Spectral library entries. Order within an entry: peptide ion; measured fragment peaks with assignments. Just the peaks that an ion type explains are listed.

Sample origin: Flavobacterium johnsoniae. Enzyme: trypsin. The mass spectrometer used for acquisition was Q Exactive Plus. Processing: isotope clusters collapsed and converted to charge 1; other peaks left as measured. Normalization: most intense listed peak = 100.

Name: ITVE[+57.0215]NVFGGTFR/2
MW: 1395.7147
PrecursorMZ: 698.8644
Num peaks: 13
197.128 17 b2-H2O
215.139 33 b2
296.197 23 b3-H2O
400.181 10 int(VE[+57.0215]N)
480.256 11 y4
537.282 38 y5
684.345 95 y6
783.418 25 y7
897.458 100 y8
1083.523 79 y9
1182.585 52 y10
1204.598 19 b11-H2O
1283.621 16 y11
Reliability: 90%

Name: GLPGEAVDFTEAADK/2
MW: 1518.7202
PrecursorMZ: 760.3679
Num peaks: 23
120.081 26 F immonium
127.087 5 int(PG-CO)
129.102 24 y1-H2O
130.087 9 y1-NH3
143.118 11 a2
147.113 19 y1
155.082 13 int(PG)
159.078 7 int(GE-CO)
171.113 5 b2
187.071 3 int(GE)
284.123 23 int(PGE)
355.160 17 int(PGEA)
426.232 10 a5
454.228 7 b5
569.251 7 int(PGEAVD)
666.307 4 y13-H2O^2+
781.374 11 y7
896.395 21 y8
995.461 10 y9
1066.492 22 y10
1195.555 6 y11
1252.557 15 y12
1349.619 100 y13
Reliability: 99%